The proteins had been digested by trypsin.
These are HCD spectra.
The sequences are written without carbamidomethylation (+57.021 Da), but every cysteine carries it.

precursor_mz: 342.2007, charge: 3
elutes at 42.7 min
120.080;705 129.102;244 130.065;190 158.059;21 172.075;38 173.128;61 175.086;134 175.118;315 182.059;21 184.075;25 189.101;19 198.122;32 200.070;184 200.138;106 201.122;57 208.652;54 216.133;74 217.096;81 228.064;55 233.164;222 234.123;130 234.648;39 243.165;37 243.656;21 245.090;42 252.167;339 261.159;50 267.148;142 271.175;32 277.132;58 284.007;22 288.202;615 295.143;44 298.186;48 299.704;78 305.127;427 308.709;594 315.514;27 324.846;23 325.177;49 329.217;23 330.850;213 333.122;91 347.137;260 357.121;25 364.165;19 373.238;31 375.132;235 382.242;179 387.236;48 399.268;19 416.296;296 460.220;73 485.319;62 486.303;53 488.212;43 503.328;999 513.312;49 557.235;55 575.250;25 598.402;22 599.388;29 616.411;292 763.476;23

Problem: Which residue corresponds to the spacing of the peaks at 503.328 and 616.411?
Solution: For a gap of 113.083, the match is leucine or isoleucine (L/I), with residue mass 113.084.

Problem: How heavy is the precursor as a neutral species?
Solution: M = (m/z − 1.00728) × 3 = 1023.580 Da.

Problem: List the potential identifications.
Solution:
- NFFLSKIR: 99%

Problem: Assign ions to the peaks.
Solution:
y4	503.328
immonium F	120.080
y2	288.202
y5^2+	308.709
y4^2+	252.167
y1	175.118
y3	416.296
y5	616.411
internal-FL-CO	233.164
y6^2+	382.242
internal-FF-CO	267.148
a2	234.123
y3-NH3^2+	200.138
y5-H2O^2+	299.704
internal-SK	216.133
y4-H2O	485.319
internal-LS-CO	173.128
internal-LS	201.122
y3^2+	208.652
y4-NH3	486.303
internal-FL	261.159
internal-FF	295.143
b2-NH3	245.090
y4-H2O^2+	243.165
y2-NH3	271.175
internal-SK-H2O	198.122
y6-H2O^2+	373.238
y5-NH3	599.388
y6	763.476
internal-LSK	329.217
y5-H2O	598.402
y4-NH3^2+	243.656
y3-NH3	399.268